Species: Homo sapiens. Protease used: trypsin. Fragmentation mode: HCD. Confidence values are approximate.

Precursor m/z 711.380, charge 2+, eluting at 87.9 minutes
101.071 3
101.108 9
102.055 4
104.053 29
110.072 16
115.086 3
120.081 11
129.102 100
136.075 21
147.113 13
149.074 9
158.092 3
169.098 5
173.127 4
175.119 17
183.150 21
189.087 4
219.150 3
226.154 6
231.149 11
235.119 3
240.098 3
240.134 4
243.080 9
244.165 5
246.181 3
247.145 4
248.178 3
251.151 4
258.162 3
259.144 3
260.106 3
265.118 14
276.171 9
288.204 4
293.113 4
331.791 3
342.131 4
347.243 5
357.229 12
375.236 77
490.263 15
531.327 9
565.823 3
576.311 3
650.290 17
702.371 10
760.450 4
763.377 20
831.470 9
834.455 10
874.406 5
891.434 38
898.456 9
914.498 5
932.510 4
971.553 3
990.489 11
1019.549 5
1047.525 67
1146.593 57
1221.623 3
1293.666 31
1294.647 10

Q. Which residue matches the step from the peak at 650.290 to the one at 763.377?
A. The spacing comes out at 113.087. That corresponds to leucine or isoleucine (L/I), residue mass 113.084.

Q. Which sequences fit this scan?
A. KFVGVQLC(cam)N(deam)SLR, 0.99

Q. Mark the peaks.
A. {"b3": 375.236, "b9": 1047.525, "y10": 1146.593, "y7": 891.434, "y11": 1293.666, "y6": 763.377, "y1": 175.119, "y5": 650.290, "y4": 490.263, "b3-H2O": 357.229, "imm(F)": 120.081, "y8": 990.489, "prec-H2O^2": 702.371, "a1": 101.108, "b5": 531.327, "b2": 276.171, "b8-H2O": 914.498, "y7-NH3": 874.406, "a3": 347.243, "int. FV": 247.145, "b8": 932.510, "y2": 288.204, "int. FV-CO": 219.150, "b2-H2O": 258.162, "b2-NH3": 259.144, "imm(Q)": 101.071, "y1-NH3": 158.092, "a2": 248.178}

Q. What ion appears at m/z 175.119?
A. m/z 175.119 represents y1, namely the last residue (R), charge 1+.

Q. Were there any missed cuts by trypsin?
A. After K1; 1 in total.